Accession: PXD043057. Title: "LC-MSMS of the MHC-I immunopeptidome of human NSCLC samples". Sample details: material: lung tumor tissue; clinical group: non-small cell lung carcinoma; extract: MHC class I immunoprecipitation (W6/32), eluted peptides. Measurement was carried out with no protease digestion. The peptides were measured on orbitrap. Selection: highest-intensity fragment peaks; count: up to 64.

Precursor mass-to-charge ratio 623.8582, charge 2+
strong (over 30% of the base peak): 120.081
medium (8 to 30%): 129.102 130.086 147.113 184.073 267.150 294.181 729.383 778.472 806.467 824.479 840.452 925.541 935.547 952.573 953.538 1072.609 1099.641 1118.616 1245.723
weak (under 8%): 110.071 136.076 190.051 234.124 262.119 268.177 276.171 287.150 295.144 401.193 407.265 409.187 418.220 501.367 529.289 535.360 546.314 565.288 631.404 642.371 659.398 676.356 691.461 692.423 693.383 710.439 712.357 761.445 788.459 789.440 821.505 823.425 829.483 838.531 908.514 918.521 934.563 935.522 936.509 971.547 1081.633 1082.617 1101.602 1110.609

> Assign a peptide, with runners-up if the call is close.
FFNFRKIFK [very strong]

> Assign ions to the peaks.
120.081: Imm-F
129.102: y1-H2O
130.086: y1-NH3
147.113: y1
234.124: int FN-CO
262.119: int FN
267.150: a2
276.171: y2-H2O
294.181: y2
295.144: b2
407.265: y3
409.187: b3
418.220: int NFR
535.360: y4
546.314: int NFRK
565.288: int FNFR
691.461: y5
712.357: b5
821.505: y6-NH3
823.425: b6-NH3
838.531: y6
840.452: b6
925.541: a7
935.522: b7-H2O
935.547: y7-NH3
936.509: b7-NH3
952.573: y7
953.538: b7
1082.617: y8-NH3
1099.641: y8

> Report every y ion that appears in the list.
y1, y2, y3, y4, y5, y6, y7 and y8.

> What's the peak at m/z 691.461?
m/z 691.461, ion y5, the last 5 residues (RKIFK), charge 1+.

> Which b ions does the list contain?
b2, b3, b5, b6 and b7.